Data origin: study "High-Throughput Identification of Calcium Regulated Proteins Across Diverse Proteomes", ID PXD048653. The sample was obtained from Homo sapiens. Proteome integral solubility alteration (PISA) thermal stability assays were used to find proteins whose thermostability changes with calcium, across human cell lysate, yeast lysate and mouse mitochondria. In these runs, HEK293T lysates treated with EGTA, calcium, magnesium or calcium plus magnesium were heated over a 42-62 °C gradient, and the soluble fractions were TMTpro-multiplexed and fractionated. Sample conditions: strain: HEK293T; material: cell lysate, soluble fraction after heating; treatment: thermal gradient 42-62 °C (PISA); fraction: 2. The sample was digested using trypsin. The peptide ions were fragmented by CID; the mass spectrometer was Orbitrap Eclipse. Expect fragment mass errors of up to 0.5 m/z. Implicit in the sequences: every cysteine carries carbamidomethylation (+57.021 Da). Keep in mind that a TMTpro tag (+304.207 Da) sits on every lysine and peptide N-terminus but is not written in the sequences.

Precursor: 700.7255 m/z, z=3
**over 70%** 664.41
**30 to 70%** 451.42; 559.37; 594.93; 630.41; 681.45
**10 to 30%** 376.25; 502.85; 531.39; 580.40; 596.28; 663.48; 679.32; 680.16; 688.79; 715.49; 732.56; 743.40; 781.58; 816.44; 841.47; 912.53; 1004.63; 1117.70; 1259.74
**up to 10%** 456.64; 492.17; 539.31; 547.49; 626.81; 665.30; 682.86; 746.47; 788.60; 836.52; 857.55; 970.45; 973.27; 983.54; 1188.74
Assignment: LLPDNFIAACTEK
Confidence: 99%
Formula: C82[13C]14H156N18[15N]4O27S | Monoisotopic mass: 2099.1582 Da | Intensity explained: 79% | Protein match: S-formylglutathione hydrolase (ESD, P10768) | Protein positions: 234-246 | Protein's organism: Homo sapiens | Termini: one end was not made by the enzyme | Residues the ladder does not order: L1-L2, P3-D4
Assignments: 451.42 y(1), 456.64 y(5)^2+, 492.17 y(6)^2+, 502.85 b(6)^2+, 531.39 b(2), 559.37 b(7)^2+, 580.40 y(2), 594.93 b(8)^2+, 630.41 b(9)^2+, 663.48 y(3)-H2O, 664.41 y(3)-NH3, 665.30 y(3)-NH3 M+1, 679.32 y(9)^2+, 681.45 y(3), 715.49 a(4), 743.40 b(4), 816.44 b(12)-H2O^2+, 841.47 y(4), 857.55 b(5), 912.53 y(5), 983.54 y(6), 1004.63 b(6), 1117.70 b(7), 1188.74 b(8), 1259.74 b(9)